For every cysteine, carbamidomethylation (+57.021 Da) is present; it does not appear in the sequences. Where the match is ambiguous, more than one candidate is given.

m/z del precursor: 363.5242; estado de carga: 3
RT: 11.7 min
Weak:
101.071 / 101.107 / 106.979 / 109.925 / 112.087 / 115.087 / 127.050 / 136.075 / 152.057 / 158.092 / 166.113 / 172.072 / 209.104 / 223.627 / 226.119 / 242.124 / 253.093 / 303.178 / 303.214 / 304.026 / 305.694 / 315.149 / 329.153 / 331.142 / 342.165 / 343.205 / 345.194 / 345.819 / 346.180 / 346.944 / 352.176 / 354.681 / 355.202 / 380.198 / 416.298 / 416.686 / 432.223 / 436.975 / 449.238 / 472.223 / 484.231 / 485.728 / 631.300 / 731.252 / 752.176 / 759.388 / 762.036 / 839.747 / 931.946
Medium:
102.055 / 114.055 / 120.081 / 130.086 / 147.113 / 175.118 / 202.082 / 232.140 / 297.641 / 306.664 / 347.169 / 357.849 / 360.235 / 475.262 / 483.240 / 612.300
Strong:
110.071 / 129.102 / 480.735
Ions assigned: 147.113 (y1), 303.214 (y2), 360.235 (y3), 475.262 (y4), 306.664 (y5^2), 759.388 (y6), 380.198 (y6^2), 480.735 (y8^2), 129.102 (y1-H2O), 130.086 (y1-NH3), 343.205 (y3-NH3), 472.223 (y8-NH3^2), 101.107 (a1), 357.849 (precursor-NH3^3), 202.082 (internal-SN), 253.093 (internal-HD), 110.071 (immonium H), 112.087 (immonium R-NH3), 120.081 (immonium F)
Leading candidate: KSNFHDGRK (0.99)
Molecular formula: C46H73N17O14 | Matched intensity: 57% | Bond coverage: 7 of 8 | Precursor neutral mass: 1087.551 Da | Stretches of unproven order: S2-N3

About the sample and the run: The sample analysed here came from Homo sapiens. The sample: material: cell line; strain: OVCA433. The protease used was trypsin. Peptide fragmentation: HCD.